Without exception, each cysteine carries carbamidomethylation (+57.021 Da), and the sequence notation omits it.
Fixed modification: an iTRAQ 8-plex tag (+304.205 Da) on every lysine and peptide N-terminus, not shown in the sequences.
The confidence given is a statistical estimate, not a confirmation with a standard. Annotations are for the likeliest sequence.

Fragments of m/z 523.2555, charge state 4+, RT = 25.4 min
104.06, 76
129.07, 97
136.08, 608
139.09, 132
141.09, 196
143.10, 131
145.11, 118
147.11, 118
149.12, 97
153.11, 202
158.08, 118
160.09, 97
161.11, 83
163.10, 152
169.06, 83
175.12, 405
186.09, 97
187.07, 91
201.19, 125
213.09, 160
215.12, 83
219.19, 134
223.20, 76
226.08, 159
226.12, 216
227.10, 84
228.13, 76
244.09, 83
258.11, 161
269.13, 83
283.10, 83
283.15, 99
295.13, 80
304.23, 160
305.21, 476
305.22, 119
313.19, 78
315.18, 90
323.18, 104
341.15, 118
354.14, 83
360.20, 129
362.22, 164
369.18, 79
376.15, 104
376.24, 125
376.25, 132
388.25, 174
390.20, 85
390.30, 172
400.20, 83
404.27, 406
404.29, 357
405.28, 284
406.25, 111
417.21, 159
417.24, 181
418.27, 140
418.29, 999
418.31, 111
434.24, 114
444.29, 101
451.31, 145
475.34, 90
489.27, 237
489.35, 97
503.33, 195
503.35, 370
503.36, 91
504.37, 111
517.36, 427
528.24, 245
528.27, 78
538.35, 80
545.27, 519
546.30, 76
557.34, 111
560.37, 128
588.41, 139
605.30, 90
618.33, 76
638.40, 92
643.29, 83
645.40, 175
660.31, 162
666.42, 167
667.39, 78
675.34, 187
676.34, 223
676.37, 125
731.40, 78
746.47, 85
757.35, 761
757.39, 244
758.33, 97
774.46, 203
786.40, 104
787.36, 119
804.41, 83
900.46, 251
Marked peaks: 418.29 b1; 757.35 y7; 545.27 y5; 517.36 b2; 175.12 y1; 528.24 y5-NH3; 774.46 b5; 390.30 a1; 660.31 y6; 258.11 int AGE; 417.21 y4; 588.41 b3; 360.20 y3; 341.15 int NEP; 643.29 y6-NH3; 228.13 int VAG
Putative peptide: LVAGEMGQNEPDQGGQR
Conf.: almost certain, 99%
Mods: only the fixed ones
Formula: C78[13C]7H140N27[15N]O31S
Calculated monoisotopic mass: 2089.0165 Da
Explained intensity: 29%
Cleavages seen: 10 of 16
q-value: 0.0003
Source protein: Ketoreductase domain-containing protein (HSD17B10, A0ABI7W894)
Taxon: Felis catus
Residues the ladder does not order: G4-E5, M6-E10, G15-Q16

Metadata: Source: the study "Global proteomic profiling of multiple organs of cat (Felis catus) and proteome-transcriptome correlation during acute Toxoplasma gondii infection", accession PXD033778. Species of origin: Felis catus. Experimental condition: time: 7 days post-infection. Cleaved with trypsin. Data acquired on TripleTOF 5600.